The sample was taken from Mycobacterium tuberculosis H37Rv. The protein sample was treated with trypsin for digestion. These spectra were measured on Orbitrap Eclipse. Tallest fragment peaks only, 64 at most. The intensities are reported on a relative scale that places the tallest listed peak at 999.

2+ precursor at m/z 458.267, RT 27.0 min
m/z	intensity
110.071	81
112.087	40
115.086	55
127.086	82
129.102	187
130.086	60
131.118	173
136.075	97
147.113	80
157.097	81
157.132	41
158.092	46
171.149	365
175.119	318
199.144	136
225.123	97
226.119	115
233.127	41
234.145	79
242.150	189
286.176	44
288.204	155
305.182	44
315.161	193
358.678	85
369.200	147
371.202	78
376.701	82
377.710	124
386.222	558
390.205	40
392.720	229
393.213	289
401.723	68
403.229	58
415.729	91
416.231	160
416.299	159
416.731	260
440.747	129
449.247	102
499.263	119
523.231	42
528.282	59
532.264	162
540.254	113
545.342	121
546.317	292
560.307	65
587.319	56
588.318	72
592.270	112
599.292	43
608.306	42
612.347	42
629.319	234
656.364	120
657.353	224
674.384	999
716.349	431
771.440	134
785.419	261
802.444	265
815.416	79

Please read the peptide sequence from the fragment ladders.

The precursor, m/z 458.267 with charge state 2+, has neutral mass 914.519 Da.

We read the y series from the C-terminus, starting from water plus a proton (19.018):
y1 147.113: +128.095 = K
y3 416.299: +269.186 = tentatively L/I + R, order unknown
y4 545.342: +129.043 = E
y5 674.384: +129.042 = E
y6 802.444: +128.060 = Q
From the final y ion to the full peptide (MH+): 113.08 = L/I

Partial sequence: LQEE(269.186 Da)K. Mass does not tell L from I, so L stands for either.

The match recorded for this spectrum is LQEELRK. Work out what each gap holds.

269.186 Da is LR, whose residues add up to 269.185.
Whole peptide: calculated 914.519 Da, measured 914.519.

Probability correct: 0.99
Fragment assignments: 147.11 is y1; 416.30 is y3; 545.34 is y4; 674.38 is y5; 802.44 is y6; 401.72 is y6++; 242.15 is b2; 129.10 is y1-H2O; 130.09 is y1-NH3; 656.36 is y5-H2O; 657.35 is y5-NH3; 785.42 is y6-NH3; 392.72 is y6-H2O++; 393.21 is y6-NH3++; 225.12 is b2-NH3; 376.70 is b6-NH3++; 528.28 is EELR internal; 112.09 is immonium R-NH3
Probably mixed in: VVSPYGHR (2+), giving 175.12 is y1; 199.14 is b2; 286.18 is b3; 369.20 is y3; 532.26 is y4; 629.32 is y5; 716.35 is y6; 815.42 is y7